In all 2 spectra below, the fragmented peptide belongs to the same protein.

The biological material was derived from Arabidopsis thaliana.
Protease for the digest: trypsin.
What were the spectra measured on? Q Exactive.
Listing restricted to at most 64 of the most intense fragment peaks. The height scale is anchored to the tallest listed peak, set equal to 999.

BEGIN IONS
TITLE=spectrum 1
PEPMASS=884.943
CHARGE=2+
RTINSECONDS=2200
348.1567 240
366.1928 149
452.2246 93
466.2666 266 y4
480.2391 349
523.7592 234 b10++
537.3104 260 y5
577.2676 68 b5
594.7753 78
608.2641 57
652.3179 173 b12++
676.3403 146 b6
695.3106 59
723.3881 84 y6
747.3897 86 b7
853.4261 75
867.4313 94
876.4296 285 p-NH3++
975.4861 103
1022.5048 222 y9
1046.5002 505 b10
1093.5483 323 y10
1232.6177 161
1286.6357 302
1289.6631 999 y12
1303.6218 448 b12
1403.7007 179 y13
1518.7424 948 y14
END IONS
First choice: HLDNPVANNAWAFATK, very strong, 99%

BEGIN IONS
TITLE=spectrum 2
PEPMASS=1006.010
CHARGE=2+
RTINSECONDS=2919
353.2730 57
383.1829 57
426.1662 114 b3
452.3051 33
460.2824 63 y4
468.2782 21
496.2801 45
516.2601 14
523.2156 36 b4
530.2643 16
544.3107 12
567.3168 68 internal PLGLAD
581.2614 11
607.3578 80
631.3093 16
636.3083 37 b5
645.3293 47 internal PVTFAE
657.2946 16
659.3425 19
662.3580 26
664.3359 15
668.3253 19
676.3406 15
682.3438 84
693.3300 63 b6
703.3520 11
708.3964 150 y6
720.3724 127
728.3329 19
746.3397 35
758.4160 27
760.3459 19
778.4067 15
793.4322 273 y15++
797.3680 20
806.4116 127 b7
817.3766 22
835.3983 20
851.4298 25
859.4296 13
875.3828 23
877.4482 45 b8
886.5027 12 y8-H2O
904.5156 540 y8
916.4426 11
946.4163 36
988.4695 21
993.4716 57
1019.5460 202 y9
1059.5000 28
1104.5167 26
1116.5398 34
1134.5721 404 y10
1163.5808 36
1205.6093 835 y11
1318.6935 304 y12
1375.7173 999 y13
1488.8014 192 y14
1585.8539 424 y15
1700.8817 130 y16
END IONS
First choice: YFDPLGLADDPVTFAELK, very strong, 99%

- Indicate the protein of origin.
  Chlorophyll a-b binding protein 3, chloroplastic (LHCB3, Q9S7M0).

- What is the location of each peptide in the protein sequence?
  YFDPLGLADDPVTFAELK (193-210), HLDNPVANNAWAFATK (245-260).

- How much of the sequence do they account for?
  Residues covered: 34; residues in the protein: 265; coverage: 13%.